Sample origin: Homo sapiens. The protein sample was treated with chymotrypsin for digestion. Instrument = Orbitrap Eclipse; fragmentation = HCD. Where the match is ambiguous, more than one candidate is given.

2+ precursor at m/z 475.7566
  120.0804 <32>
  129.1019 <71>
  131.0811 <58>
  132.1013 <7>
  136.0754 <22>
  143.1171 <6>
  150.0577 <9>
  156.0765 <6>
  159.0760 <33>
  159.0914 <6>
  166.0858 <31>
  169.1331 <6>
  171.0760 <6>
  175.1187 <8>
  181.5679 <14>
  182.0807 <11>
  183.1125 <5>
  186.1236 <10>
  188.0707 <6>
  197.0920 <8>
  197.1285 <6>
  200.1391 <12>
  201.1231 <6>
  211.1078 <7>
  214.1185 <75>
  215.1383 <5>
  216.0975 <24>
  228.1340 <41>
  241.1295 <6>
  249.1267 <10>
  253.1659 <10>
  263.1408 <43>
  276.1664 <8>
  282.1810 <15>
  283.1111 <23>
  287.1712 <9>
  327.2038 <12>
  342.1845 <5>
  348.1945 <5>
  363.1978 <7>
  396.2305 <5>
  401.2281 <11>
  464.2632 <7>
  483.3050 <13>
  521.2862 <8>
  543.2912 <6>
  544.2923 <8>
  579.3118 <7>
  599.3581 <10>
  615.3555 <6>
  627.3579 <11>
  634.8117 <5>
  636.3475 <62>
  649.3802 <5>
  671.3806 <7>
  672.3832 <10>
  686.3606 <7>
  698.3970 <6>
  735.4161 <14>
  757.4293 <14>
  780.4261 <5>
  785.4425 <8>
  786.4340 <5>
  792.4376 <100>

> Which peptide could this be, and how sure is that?
SAGVGRTGVF
Match probability: 0.99

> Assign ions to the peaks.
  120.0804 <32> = immonium F
  129.1019 <71> = unassigned
  131.0811 <58> = a2
  132.1013 <7> = unassigned
  136.0754 <22> = unassigned
  143.1171 <6> = unassigned
  150.0577 <9> = unassigned
  156.0765 <6> = unassigned
  159.0760 <33> = b2
  159.0914 <6> = unassigned
  166.0858 <31> = y1
  169.1331 <6> = unassigned
  171.0760 <6> = unassigned
  175.1187 <8> = unassigned
  181.5679 <14> = unassigned
  182.0807 <11> = unassigned
  183.1125 <5> = unassigned
  186.1236 <10> = unassigned
  188.0707 <6> = unassigned
  197.0920 <8> = unassigned
  197.1285 <6> = unassigned
  200.1391 <12> = unassigned
  201.1231 <6> = unassigned
  211.1078 <7> = unassigned
  214.1185 <75> = int(GVG)
  215.1383 <5> = unassigned
  216.0975 <24> = b3
  228.1340 <41> = int(AGV)
  241.1295 <6> = unassigned
  249.1267 <10> = unassigned
  253.1659 <10> = unassigned
  263.1408 <43> = unassigned
  276.1664 <8> = unassigned
  282.1810 <15> = unassigned
  283.1111 <23> = unassigned
  287.1712 <9> = unassigned
  327.2038 <12> = unassigned
  342.1845 <5> = unassigned
  348.1945 <5> = unassigned
  363.1978 <7> = unassigned
  396.2305 <5> = unassigned
  401.2281 <11> = unassigned
  464.2632 <7> = unassigned
  483.3050 <13> = unassigned
  521.2862 <8> = unassigned
  543.2912 <6> = unassigned
  544.2923 <8> = unassigned
  579.3118 <7> = unassigned
  599.3581 <10> = unassigned
  615.3555 <6> = unassigned
  627.3579 <11> = unassigned
  634.8117 <5> = unassigned
  636.3475 <62> = y6
  649.3802 <5> = unassigned
  671.3806 <7> = unassigned
  672.3832 <10> = unassigned
  686.3606 <7> = b8
  698.3970 <6> = unassigned
  735.4161 <14> = y7
  757.4293 <14> = unassigned
  780.4261 <5> = unassigned
  785.4425 <8> = unassigned
  786.4340 <5> = unassigned
  792.4376 <100> = y8

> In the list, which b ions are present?
b2, b3 and b8.